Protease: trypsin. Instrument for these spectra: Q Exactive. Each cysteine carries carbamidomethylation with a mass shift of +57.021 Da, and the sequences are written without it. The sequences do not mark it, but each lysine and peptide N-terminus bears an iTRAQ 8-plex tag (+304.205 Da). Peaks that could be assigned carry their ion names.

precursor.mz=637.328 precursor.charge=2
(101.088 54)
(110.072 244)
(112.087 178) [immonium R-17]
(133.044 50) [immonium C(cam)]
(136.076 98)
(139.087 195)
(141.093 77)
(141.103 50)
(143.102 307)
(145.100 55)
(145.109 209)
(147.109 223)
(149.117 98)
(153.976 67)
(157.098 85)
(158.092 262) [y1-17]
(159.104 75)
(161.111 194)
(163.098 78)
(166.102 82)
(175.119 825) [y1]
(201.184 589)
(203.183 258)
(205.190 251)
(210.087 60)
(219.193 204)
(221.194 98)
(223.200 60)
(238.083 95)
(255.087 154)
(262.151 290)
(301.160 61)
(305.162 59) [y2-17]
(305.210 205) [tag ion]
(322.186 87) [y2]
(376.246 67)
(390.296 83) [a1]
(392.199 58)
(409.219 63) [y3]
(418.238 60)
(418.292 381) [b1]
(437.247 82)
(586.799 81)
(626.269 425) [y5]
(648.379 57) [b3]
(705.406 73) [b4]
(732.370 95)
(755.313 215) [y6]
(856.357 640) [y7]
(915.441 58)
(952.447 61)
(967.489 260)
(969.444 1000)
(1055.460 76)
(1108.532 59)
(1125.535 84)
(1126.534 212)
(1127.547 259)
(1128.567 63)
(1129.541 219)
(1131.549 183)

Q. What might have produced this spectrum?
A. {"LTEGCSFR": "99%"}

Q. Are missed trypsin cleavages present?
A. The peptide contains none.

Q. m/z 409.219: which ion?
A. The ion observed at m/z 409.219 is y3. It represents the last 3 residues (SFR), charge 1+.

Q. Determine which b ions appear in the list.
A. b1, b3 and b4.

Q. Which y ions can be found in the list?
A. y1, y2, y3, y5, y6 and y7.